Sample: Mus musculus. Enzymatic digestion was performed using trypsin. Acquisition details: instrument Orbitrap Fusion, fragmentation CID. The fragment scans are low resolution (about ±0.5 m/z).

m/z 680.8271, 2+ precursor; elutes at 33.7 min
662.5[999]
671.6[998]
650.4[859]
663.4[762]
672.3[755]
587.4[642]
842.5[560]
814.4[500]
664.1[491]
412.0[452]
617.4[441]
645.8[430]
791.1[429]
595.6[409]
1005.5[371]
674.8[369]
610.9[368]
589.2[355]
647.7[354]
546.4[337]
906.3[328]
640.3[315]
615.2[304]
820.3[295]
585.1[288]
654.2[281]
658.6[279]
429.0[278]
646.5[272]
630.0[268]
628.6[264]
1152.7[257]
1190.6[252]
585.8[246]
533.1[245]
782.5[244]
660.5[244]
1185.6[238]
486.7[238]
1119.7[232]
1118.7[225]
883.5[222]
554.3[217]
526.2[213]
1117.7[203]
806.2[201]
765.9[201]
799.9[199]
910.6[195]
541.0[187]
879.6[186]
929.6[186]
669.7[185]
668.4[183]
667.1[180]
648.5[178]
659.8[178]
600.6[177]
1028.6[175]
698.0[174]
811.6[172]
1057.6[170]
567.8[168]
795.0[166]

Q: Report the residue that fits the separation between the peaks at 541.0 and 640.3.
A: That is a gap of 99.3, so it matches valine (V) (residue mass 99.1).

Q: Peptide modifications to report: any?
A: Yes, this peptide carries a heavy SILAC label on K13.

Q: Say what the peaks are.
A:
- 412.0: y4
- 541.0: y5 +E
- 640.3: y6 +V
- 842.5: y8 +DS
- 1005.5: y9 +Y
- 1190.6: y11 +AN
- 820.3: b8
- 671.6: p-H2O(2+)

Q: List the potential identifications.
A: AVANYDSVEAGEK[Label:13C(6)15N(2)] [0.99]